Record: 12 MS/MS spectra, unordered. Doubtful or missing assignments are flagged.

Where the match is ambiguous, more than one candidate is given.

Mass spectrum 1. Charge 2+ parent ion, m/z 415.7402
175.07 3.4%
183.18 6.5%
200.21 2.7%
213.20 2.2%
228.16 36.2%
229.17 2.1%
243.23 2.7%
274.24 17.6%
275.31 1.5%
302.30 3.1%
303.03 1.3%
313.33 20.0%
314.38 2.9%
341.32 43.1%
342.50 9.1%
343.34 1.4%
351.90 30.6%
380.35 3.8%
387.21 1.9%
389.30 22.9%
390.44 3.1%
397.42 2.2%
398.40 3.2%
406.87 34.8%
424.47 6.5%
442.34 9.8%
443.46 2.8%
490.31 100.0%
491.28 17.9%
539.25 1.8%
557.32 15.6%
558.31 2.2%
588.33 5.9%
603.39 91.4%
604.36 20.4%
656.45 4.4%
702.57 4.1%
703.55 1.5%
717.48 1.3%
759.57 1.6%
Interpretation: AGVITDVR, 0.99
Precursor error: +0.1 ppm | Share of listed intensity explained: 90% | Measured neutral mass: 829.466 Da
Peak annotations:
- 175.07: y1
- 200.21: a3
- 228.16: b3
- 274.24: y2
- 302.30: y5²⁺
- 313.33: a4
- 341.32: b4
- 351.90: y6²⁺
- 380.35: y7²⁺
- 389.30: y3
- 390.44: y3 iso1
- 406.87: parent-H2O²⁺
- 442.34: b5
- 443.46: b5 iso1
- 490.31: y4
- 491.28: y4 iso1
- 557.32: b6
- 558.31: b6 iso1
- 603.39: y5
- 604.36: y5 iso1
- 656.45: b7
- 702.57: y6
- 703.55: y6 iso1

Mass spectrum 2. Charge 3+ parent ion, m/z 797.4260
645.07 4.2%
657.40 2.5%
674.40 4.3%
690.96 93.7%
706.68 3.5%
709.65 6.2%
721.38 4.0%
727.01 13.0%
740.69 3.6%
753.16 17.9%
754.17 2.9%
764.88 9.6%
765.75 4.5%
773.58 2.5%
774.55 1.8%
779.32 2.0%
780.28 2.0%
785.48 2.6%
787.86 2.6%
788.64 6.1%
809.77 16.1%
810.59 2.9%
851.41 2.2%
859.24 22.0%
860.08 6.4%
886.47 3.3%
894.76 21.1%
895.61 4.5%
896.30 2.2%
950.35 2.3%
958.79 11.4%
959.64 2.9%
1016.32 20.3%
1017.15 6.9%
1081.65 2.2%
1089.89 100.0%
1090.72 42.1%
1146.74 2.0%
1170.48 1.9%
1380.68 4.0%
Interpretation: VLFDQAVLSEGGQLKDPAEFVK, 0.90
Precursor error: +1.4 ppm | Share of listed intensity explained: 55% | Measured neutral mass: 2389.256 Da
Peak annotations:
- 645.07: y12²⁺
- 657.40: b6-NH3
- 674.40: b6
- 709.65: y13²⁺
- 727.01: y20³⁺
- 753.16: y14²⁺
- 764.88: y21³⁺
- 773.58: b7
- 809.77: y15²⁺
- 859.24: y16²⁺
- 886.47: b8
- 894.76: y17²⁺
- 958.79: y18²⁺
- 1016.32: y19²⁺
- 1089.89: y20²⁺

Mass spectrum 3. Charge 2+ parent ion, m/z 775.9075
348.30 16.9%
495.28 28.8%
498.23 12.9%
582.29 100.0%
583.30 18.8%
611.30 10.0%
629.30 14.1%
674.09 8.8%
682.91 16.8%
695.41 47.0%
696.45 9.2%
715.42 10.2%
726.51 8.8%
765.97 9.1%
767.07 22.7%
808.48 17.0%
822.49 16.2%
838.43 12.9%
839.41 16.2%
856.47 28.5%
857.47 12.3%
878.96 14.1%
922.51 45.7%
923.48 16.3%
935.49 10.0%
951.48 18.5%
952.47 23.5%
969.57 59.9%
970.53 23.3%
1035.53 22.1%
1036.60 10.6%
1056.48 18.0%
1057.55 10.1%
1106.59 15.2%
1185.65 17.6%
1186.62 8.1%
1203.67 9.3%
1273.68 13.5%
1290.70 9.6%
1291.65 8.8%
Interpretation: SVEEALNILSFSNK, 0.99
Precursor error: +1.1 ppm | Share of listed intensity explained: 90% | Measured neutral mass: 1549.800 Da
Peak annotations:
- 348.30: y3
- 495.28: y4
- 498.23: b5-H2O
- 582.29: y5
- 583.30: y5 iso1
- 611.30: b6-H2O
- 629.30: b6
- 682.91: y12²⁺
- 695.41: y6
- 696.45: y6 iso1
- 715.42: a7
- 767.07: parent-H2O²⁺
- 808.48: y7
- 838.43: b8-H2O
- 839.41: b8-NH3
- 856.47: b8
- 857.47: b8 iso1
- 922.51: y8
- 923.48: y8 iso1
- 951.48: b9-H2O
- 952.47: b9-NH3
- 969.57: b9
- 970.53: b9 iso1
- 1035.53: y9
- 1036.60: y9 iso1
- 1056.48: b10
- 1057.55: b10 iso1
- 1106.59: y10
- 1185.65: b11-H2O
- 1203.67: b11
- 1273.68: b12-NH3
- 1290.70: b12
- 1291.65: b12 iso1

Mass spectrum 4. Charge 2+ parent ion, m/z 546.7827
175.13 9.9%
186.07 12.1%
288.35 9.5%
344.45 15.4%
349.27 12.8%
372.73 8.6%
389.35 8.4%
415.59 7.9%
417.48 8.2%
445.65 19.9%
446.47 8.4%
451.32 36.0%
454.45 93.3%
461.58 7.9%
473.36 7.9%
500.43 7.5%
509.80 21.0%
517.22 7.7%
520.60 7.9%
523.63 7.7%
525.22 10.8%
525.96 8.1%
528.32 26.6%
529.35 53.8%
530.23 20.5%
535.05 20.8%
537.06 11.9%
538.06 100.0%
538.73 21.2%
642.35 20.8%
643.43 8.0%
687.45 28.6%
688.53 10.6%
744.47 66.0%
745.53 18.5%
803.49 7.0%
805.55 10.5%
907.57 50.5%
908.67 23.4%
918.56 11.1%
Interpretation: GQYGHVYLR, 0.98
Precursor error: -0.3 ppm | Share of listed intensity explained: 66% | Measured neutral mass: 1091.551 Da
Peak annotations:
- 175.13: y1
- 186.07: b2
- 288.35: y2
- 344.45: y5²⁺
- 349.27: b3
- 372.73: y6²⁺
- 451.32: y3
- 454.45: y7²⁺
- 525.22: b5-H2O
- 538.06: parent-H2O²⁺
- 642.35: b6
- 643.43: b6 iso1
- 687.45: y5
- 688.53: y5 iso1
- 744.47: y6
- 745.53: y6 iso1
- 805.55: b7
- 907.57: y7
- 908.67: y7 iso1
- 918.56: b8

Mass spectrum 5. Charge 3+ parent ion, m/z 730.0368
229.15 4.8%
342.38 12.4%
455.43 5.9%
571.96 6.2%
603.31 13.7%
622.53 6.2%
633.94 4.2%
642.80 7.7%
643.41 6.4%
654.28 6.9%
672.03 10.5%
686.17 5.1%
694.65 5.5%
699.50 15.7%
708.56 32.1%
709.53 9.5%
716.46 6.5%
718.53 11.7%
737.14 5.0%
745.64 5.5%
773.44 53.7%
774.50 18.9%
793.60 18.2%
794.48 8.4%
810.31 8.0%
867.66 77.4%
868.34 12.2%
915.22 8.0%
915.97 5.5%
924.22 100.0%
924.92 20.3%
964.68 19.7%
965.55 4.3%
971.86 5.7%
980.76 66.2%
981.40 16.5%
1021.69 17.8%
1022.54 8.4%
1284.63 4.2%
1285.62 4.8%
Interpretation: DMWALQTPTELEGNITQIK, 0.90
Precursor error: +0.2 ppm | Share of listed intensity explained: 26% | Measured neutral mass: 2187.089 Da
Peak annotations:
- 229.15: b2-H2O
- 672.03: y12²⁺
- 699.50: b12-H2O²⁺ or y6-NH3
- 708.56: b12²⁺
- 716.46: y6
- 737.14: b13²⁺
- 773.44: y7
- 774.50: y7 iso1
- 971.86: y17²⁺
- 1021.69: b18²⁺

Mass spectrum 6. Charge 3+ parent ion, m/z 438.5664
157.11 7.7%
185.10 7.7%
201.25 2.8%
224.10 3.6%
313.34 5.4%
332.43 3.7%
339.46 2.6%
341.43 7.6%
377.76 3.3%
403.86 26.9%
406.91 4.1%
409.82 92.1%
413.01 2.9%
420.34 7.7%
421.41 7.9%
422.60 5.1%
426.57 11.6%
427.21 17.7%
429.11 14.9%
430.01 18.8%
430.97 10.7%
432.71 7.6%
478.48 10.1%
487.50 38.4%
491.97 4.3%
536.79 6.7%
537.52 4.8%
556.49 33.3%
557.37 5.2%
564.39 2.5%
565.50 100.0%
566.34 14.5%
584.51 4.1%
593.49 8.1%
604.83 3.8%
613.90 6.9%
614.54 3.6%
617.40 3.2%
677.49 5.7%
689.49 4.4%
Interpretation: SPGVIFEHDKGK, 0.99
Precursor error: -0.1 ppm | Share of listed intensity explained: 54% | Measured neutral mass: 1312.677 Da
Peak annotations:
- 157.11: a2
- 185.10: b2
- 409.82: y11³⁺
- 429.11: y4-H2O
- 478.48: y8-H2O²⁺
- 487.50: y8²⁺
- 491.97: b9²⁺
- 536.79: y9²⁺
- 565.50: y10²⁺
- 613.90: y11²⁺

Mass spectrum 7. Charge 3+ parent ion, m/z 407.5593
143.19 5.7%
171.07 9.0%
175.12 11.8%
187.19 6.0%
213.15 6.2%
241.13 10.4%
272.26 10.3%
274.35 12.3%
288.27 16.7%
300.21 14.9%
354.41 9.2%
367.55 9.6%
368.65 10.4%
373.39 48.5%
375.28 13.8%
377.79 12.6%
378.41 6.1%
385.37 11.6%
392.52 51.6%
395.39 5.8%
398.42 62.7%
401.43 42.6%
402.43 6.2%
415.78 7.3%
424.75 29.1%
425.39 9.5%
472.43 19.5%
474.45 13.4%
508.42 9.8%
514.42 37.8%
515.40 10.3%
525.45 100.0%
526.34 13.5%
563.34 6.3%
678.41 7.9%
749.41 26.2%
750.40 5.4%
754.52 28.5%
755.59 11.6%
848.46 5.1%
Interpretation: KGDVYDAVVVR, 0.99
Precursor error: -0.0 ppm | Share of listed intensity explained: 30% | Measured neutral mass: 1219.656 Da
Peak annotations:
- 175.12: y1
- 187.19: y3²⁺
- 272.26: y5²⁺
- 274.35: y2
- 373.39: y3
- 375.28: b7²⁺
- 415.78: b8-H2O²⁺
- 424.75: b8²⁺
- 472.43: y4
- 474.45: b9²⁺
- 563.34: b5
- 678.41: b6
- 749.41: b7
- 750.40: b7 iso1
- 848.46: b8

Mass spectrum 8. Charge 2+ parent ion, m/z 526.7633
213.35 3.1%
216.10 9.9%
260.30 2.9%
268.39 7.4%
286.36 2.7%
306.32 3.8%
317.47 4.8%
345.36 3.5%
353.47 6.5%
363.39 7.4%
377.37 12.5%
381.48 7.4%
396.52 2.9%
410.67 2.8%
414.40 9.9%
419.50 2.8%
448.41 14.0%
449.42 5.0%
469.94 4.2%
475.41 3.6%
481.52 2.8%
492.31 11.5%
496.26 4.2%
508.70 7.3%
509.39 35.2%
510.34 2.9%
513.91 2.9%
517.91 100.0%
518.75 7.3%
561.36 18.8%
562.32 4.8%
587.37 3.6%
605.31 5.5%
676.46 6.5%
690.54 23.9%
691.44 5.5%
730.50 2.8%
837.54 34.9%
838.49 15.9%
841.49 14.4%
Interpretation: NTFEIAAMR, 0.99
Precursor error: -0.0 ppm | Share of listed intensity explained: 70% | Measured neutral mass: 1051.512 Da
Peak annotations:
- 216.10: b2
- 306.32: y2
- 345.36: b3-H2O
- 363.39: b3
- 377.37: y3
- 419.50: y7²⁺
- 448.41: y4
- 449.42: y4 iso1
- 469.94: y8²⁺
- 475.41: b4-NH3
- 492.31: b4
- 517.91: parent-H2O²⁺
- 561.36: y5
- 562.32: y5 iso1
- 587.37: b5-H2O
- 605.31: b5
- 676.46: b6
- 690.54: y6
- 691.44: y6 iso1
- 730.50: b7-NH3
- 837.54: y7
- 838.49: y7 iso1

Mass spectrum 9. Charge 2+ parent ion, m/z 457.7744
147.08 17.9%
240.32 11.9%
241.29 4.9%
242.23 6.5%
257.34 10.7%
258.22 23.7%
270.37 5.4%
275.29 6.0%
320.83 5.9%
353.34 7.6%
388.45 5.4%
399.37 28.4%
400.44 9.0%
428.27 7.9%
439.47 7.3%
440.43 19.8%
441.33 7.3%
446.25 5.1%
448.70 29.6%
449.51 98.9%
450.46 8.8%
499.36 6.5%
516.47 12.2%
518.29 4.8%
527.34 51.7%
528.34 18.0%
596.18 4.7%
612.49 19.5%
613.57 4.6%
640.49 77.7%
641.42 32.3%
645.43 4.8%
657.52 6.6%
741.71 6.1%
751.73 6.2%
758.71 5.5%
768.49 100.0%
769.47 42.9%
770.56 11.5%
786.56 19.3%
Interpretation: RLEQIQK, 0.90
Precursor error: -0.3 ppm | Share of listed intensity explained: 66% | Measured neutral mass: 913.534 Da
Peak annotations:
- 147.08: y1
- 242.23: a2
- 257.34: y2-H2O
- 258.22: y2-NH3
- 270.37: b2
- 275.29: y2
- 388.45: y3
- 399.37: b3
- 400.44: b3 iso1
- 448.70: parent-H2O²⁺
- 516.47: y4
- 527.34: b4
- 528.34: b4 iso1
- 612.49: a5
- 640.49: b5
- 641.42: b5 iso1
- 645.43: y5
- 768.49: b6
- 769.47: b6 iso1

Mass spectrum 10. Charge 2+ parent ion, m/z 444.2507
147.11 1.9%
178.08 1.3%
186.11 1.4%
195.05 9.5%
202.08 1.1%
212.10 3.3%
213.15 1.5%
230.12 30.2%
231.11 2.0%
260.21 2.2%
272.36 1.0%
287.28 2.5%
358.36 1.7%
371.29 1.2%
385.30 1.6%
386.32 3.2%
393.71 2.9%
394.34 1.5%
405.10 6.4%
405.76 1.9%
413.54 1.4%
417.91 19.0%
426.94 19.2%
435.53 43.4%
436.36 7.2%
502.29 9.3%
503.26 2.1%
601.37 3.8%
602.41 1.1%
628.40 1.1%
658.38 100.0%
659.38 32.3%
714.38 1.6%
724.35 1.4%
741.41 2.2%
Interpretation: DLRDQLK, 0.40 or DNELRLK, 0.25 or REVENLK, 0.20
The evidence is split between these peptides.
Measured neutral mass: 886.487 Da
Peak annotations (first sequence):
- 147.11: y1
- 212.10: b2-NH3
- 260.21: y2
- 435.53: parent-H2O²⁺
- 659.38: y5
- 741.41: b6

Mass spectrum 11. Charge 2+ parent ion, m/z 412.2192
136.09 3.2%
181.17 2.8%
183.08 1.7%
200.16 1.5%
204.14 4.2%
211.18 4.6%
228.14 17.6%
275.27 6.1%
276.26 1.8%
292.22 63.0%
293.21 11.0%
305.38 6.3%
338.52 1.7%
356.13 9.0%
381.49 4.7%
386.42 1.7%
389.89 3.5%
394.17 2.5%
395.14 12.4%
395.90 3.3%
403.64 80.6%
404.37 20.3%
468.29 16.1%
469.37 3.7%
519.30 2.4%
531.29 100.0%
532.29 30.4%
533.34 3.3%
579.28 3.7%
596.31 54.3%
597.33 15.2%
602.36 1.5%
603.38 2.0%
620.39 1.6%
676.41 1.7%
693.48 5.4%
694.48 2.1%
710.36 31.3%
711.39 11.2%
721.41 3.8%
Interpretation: QYQVTGK, 0.65 or INFSASGK, 0.15
The evidence is split between these peptides.
Measured neutral mass: 822.424 Da
Peak annotations (first sequence):
- 136.09: Y immonium
- 204.14: y2
- 275.27: b2-NH3
- 292.22: b2
- 305.38: y3
- 403.64: parent-H2O²⁺
- 404.37: y4
- 519.30: b4
- 620.39: b5

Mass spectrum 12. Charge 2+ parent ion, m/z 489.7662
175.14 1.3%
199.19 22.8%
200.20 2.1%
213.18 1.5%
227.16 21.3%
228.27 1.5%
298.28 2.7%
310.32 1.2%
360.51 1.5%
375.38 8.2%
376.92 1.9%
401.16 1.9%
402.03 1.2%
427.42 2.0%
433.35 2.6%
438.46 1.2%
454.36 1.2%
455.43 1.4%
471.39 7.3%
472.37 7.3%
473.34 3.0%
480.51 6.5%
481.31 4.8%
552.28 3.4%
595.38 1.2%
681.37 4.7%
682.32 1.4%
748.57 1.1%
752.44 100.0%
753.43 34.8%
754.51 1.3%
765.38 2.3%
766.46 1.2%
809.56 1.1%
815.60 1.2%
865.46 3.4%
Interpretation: LLAEEFTR, 0.80
Measured neutral mass: 977.518 Da
Peak annotations:
- 175.14: y1
- 199.19: a2
- 227.16: b2
- 298.28: b3
- 433.35: y7²⁺
- 552.28: y4
- 681.37: y5
- 682.32: y5 iso1
- 752.44: y6
- 753.43: y6 iso1
- 865.46: y7

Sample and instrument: Digested with trypsin. Fragment tolerance: 0.5 m/z.